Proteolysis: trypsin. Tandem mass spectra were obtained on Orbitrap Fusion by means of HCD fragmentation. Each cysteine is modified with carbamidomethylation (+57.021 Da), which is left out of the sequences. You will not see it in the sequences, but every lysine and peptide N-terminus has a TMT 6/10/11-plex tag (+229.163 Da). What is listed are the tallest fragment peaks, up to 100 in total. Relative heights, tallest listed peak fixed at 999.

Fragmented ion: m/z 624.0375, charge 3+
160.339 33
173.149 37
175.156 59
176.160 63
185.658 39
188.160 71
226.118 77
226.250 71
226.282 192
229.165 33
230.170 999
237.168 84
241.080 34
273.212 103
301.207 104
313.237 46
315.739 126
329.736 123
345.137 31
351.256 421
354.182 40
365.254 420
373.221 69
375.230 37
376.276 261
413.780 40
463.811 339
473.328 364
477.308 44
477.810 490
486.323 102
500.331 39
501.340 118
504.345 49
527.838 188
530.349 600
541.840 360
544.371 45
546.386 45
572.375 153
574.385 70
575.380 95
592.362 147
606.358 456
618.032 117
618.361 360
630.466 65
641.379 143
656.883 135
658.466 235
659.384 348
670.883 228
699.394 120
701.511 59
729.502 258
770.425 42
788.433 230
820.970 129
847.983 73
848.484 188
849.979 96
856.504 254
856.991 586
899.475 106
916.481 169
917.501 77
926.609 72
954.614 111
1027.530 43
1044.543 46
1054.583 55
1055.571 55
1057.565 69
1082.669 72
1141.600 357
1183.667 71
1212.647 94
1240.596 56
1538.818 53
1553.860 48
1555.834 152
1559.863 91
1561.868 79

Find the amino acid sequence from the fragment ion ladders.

The uncharged mass of the precursor at m/z 624.0375 (3+) is 1869.091 Da.

y series, reading in from the C-terminus, initial value water plus a proton (19.018):
y1 376.276: +357.258 = K(+229.16)
y2 473.328: +97.052 = P
y3 530.349: +57.021 = G
y4 659.384: +129.035 = E
y5 788.433: +129.049 = E
y6 916.481: +128.048 = Q
y7 1044.543: +128.062 = Q
y8 1141.600: +97.057 = P
y9 1212.647: +71.047 = A
Step from the last y ion to MH+: 657.45 = possibly A + K(+229.16), after taking off the terminal +229.16 (order not shown)

Series: b; read from: N-terminus; start: a proton (1.007):
b1 301.207: +300.200 = A with the terminal +229.16
b2 658.466: +357.259 = K(+229.16)
b3 729.502: +71.036 = A
b5 954.614: +225.112 = possibly P + Q (order not shown)
b6 1082.669: +128.055 = Q

AKAPQQEEGPK is the matched peptide, and its calculated mass is 1869.093 Da.

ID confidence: very strong
Assigned peaks:
  226.118 int PQ
  230.170 cleaved tag
  237.168 y2 2+
  273.212 a1
  301.207 b1
  329.736 b2 2+
  365.254 b3 2+
  376.276 y1
  413.780 b4 2+
  473.328 y2
  477.810 b5 2+
  530.349 y3
  541.840 b6 2+
  606.358 b7 2+
  618.032 p-H2O 3+
  618.361 p-NH3 3+
  630.466 a2
  641.379 y4-H2O
  658.466 b2
  659.384 y4
  670.883 b8 2+
  699.394 b9 2+
  701.511 a3
  729.502 b3
  770.425 y5-H2O
  788.433 y5
  899.475 y6-NH3
  916.481 y6
  954.614 b5
  1027.530 y7-NH3
  1044.543 y7
  1082.669 b6
  1141.600 y8
  1212.647 y9